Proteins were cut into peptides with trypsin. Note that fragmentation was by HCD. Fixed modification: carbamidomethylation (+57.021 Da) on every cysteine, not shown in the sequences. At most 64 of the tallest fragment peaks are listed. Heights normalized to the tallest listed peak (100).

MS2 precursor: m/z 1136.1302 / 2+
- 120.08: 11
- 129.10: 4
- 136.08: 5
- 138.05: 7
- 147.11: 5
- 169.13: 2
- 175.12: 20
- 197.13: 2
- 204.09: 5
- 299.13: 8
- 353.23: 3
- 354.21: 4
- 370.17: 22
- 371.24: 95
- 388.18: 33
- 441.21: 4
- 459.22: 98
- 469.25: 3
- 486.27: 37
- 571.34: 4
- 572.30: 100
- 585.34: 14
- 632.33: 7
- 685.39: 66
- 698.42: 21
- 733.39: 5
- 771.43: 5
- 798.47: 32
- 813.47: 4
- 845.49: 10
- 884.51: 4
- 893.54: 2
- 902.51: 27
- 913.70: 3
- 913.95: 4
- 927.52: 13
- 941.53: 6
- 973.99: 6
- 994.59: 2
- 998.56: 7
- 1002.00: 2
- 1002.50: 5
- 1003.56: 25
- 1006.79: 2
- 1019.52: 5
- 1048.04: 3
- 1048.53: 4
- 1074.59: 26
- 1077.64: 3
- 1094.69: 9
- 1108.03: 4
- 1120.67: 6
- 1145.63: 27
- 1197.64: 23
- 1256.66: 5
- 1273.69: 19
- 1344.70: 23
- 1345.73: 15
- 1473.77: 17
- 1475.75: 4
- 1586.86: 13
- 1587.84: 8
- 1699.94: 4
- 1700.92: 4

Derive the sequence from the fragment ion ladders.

Precursor neutral mass is 2270.246 Da (m/z 1136.1302, charge state 2+).

Starting from water plus a proton (19.018), the y series reads from the C-terminus:
y1 175.12: +156.10 = R
y3 371.24: +196.12 = a gap that may be P + V (this step gives no order)
y4 486.27: +115.03 = D
y5 585.34: +99.07 = V
y6 698.42: +113.08 = L/I
y7 845.49: +147.07 = F
y8 902.51: +57.02 = G
y9 1003.56: +101.05 = T
y10 1074.59: +71.03 = A
y11 1145.63: +71.04 = A
y12 1273.69: +128.06 = Q
y14 1473.77: +200.08 = a gap that may be A + E (this step gives no order)
y15 1586.86: +113.09 = L/I
y16 1699.94: +113.08 = L/I
MH+ - last y ion: 571.31 = an unread stretch

b ions: N-terminus first, starting mass one proton (1.007):
b? 388.18: +387.17 = an unread stretch
b? 459.22: +71.04 = A
b? 572.30: +113.08 = L/I
b? 685.39: +113.09 = L/I
b? 798.47: +113.08 = L/I
b? 927.52: +129.05 = E
b? 1197.64: +270.12 = an unread stretch

Between the cleavages of b 927.52 and y 1273.69, by the precursor mass: 71.05 = A

Reading, N- to C-terminus: [387.17 Da]ALLLEAQAATGFLVD[196.12 Da]R (unresolved stretches are given as masses). I and L are not distinguished.

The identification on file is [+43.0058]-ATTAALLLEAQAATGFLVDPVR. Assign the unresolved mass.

[+43.0058]-ATTA accounts for the 387.17 gap (calc. 387.175).
PV accounts for the 196.12 gap (calc. 196.121).
Whole peptide: calculated 2270.227 Da, measured 2270.246.

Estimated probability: 99%
Interpreted peaks:
572.30: b6
459.22: b5
371.24: y3
685.39: b7
486.27: y4
388.18: b4
798.47: b8
1145.63: y11
902.51: y8
1074.59: y10
1003.56: y9
1197.64: b12
370.17: b4-18
698.42: y6
175.12: y1
1273.69: y12
1473.77: y14
585.34: y5
927.52: b9
1586.86: y15
120.08: imm(F)
845.49: y7
299.13: b3-18
1256.66: y12-17
441.21: b5-18
354.21: y3-17
1699.94: y16
353.23: y3-18
169.13: int. PV-28
197.13: int. PV